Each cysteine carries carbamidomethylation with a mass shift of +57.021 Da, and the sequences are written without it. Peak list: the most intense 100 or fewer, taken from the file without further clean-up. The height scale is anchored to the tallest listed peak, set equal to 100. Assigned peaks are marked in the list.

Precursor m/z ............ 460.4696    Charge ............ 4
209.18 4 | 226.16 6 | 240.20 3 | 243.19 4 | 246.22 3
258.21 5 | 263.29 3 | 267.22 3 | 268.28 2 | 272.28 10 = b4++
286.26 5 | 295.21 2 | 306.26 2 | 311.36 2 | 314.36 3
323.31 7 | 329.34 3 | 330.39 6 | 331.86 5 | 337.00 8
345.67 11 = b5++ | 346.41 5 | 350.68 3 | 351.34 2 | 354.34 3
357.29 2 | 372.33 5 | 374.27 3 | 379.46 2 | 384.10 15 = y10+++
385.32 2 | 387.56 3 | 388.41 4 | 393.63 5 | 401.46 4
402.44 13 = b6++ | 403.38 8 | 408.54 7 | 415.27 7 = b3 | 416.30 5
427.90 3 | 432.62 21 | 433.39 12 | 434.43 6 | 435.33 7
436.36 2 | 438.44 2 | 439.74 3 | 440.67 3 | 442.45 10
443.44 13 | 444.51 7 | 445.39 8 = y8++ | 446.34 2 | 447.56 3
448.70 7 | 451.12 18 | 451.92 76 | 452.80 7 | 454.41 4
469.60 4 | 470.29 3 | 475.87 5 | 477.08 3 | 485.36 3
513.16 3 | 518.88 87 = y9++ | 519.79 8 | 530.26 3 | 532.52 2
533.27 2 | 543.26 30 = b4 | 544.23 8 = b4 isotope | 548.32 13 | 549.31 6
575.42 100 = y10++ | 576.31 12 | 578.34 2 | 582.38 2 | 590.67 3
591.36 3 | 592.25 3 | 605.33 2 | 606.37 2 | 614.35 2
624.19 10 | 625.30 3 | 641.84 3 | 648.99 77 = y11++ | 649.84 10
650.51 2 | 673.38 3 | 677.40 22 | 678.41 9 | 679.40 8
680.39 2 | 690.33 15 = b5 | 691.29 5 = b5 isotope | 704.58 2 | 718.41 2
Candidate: REEQFLM[Oxidation]DDSKPAEK
Match probability: 0.99
Molecular formula: C77H123N21O29S
Backbone bonds with an ion: 5 of 14
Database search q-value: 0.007

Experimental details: Taxonomy: Magallana gigas. Sample details: material: gill mitochondria; extract: phosphoprotein-enriched mitochondrial proteins. The protein sample was treated with trypsin for digestion. Low-resolution MS/MS; allow 0.5 m/z on fragment masses.